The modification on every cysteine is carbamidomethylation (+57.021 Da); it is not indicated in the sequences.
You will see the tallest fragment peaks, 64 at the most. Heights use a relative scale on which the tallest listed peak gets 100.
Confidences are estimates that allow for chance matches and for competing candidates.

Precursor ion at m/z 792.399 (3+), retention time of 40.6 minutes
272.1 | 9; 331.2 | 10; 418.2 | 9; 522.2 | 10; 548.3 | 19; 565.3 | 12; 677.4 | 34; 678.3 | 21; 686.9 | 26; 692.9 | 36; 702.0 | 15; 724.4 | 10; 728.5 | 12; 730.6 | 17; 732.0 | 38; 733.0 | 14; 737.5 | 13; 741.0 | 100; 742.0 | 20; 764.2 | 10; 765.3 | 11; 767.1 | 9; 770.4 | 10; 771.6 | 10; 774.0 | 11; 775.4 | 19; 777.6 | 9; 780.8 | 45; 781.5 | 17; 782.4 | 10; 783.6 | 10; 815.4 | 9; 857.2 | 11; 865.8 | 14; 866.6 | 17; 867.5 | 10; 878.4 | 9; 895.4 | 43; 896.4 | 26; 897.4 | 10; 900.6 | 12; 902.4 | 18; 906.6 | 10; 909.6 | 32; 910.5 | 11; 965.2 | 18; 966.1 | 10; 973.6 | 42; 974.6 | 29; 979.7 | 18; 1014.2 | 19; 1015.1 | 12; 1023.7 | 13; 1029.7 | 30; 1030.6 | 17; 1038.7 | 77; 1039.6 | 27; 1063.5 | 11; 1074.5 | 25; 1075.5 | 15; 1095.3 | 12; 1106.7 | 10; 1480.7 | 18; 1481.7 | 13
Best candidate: not identified
Measured neutral mass: 2374.175 Da

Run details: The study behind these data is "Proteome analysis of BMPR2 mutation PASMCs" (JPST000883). The analysed material came from Mus musculus. The protease here was trypsin. The experiment used Orbitrap Fusion ETD as its mass spectrometer. Fragment tolerance: 0.5 m/z.